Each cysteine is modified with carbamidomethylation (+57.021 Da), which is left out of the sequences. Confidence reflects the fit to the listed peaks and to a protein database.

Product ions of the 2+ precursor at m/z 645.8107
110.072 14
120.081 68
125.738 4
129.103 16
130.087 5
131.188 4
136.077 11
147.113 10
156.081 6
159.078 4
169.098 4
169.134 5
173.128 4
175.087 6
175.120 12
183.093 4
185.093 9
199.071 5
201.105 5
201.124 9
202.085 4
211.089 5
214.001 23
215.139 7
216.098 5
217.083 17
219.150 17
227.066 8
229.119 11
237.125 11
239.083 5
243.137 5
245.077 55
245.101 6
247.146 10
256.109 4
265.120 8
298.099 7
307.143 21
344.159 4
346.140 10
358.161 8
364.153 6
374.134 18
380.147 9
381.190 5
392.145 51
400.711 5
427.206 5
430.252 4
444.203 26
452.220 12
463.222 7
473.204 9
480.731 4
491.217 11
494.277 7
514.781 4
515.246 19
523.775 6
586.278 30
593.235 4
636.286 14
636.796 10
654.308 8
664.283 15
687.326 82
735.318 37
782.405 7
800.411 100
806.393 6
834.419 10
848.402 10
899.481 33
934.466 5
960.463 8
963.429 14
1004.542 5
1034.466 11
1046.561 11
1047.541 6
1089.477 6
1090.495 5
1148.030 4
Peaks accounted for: 147.113 y1; 307.143 y2; 444.203 y3; 515.246 y4; 586.278 y5; 687.326 y6; 800.411 y7; 400.711 y7++; 899.481 y8; 1046.561 y9; 523.775 y9++; 245.077 b2; 392.145 b3; 491.217 b4; 129.103 y1-H2O; 130.087 y1-NH3; 782.405 y7-H2O; 227.066 b2-H2O; 374.134 b3-H2O; 473.204 b4-H2O; 217.083 a2; 364.153 a3; 463.222 a4; 636.796 precursor-H2O++; 215.139 int. LT; 219.150 int. FV-CO; 247.146 int. FV; 298.099 int. HC; 381.190 int. TAAH; 110.072 H immonium; 120.081 F immonium
Putative peptide: EDFVLTAAHCK (prob. 0.99)
Chemical formula: C56H87N15O18S
Precursor mass error: -0.4 ppm
Explained intensity: 63%
From protein: Mast cell protease 2 isoform X1 (si:ch211-212d10.1, A0AC58IHY4)
Position in protein: 168-178
Residues the ladder does not order: E1-D2

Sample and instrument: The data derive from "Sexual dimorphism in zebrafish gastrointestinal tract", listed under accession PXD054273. Sample origin: Danio rerio. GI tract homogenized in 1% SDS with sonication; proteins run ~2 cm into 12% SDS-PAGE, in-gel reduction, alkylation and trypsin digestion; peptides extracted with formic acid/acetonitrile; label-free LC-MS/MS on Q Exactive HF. Recorded for this sample: material: gastrointestinal tract. Peptides were produced with trypsin as the protease. Instrument and fragmentation method: Q Exactive HF, HCD.